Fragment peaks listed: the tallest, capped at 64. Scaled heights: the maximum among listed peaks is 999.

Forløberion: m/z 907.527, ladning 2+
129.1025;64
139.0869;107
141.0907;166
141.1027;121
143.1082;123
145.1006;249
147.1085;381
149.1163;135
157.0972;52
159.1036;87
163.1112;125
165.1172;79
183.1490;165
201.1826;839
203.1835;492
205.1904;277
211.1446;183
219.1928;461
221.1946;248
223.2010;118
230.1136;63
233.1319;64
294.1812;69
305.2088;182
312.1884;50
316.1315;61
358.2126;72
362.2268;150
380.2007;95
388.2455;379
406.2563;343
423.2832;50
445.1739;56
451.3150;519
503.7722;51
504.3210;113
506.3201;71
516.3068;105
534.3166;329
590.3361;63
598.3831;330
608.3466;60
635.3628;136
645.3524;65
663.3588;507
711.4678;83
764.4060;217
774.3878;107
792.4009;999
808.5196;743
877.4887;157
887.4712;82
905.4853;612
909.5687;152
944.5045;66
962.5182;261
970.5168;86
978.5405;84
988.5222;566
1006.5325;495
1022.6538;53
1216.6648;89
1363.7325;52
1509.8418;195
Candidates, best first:
1. (itraq8)-TQEELTPLFK(itraq8) (very high, 99%)
PTMs: an iTRAQ 8-plex tag on the N-terminus and an iTRAQ 8-plex tag on K10; Calculated mass: 1813.0447 Da; Intensity explained: 56%; Bonds covered: 9 of 9; Residues whose order the peaks leave open: none
What each peak is: {"internal-PL-CO": 183.1490, "internal-PL": 211.1446, "internal-LTP-H2O": 294.1812, "cleaved tag": 305.2088, "internal-LTP": 312.1884, "internal-PLF": 358.2126, "b1": 406.2563, "y1": 451.3150, "a2": 506.3201, "b2-H2O": 516.3068, "b2": 534.3166, "y2": 598.3831, "a3": 635.3628, "b3-H2O": 645.3524, "b3": 663.3588, "y3": 711.4678, "a4": 764.4060, "b4-H2O": 774.3878, "b4": 792.4009, "y4": 808.5196, "a5": 877.4887, "b5-H2O": 887.4712, "b5": 905.4853, "y5": 909.5687, "a6": 978.5405, "b6-H2O": 988.5222, "b6": 1006.5325, "y6": 1022.6538, "b8": 1216.6648, "b9": 1363.7325}

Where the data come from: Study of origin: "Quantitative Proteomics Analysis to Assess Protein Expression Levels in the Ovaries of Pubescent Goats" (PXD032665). Sample: Capra hircus. Ovarian proteins extracted, trypsin digested, iTRAQ labelled and pooled; Easy-nLC 1200 C18 nano-LC (60 min gradient) coupled to Orbitrap Exploris 480, nano-ESI positive, data-dependent acquisition with HCD. Experimental condition: strain: Anhui white goat; material: ovary; itraq mix: prepubertal and pubertal ovaries. Digestion of the proteins employed trypsin.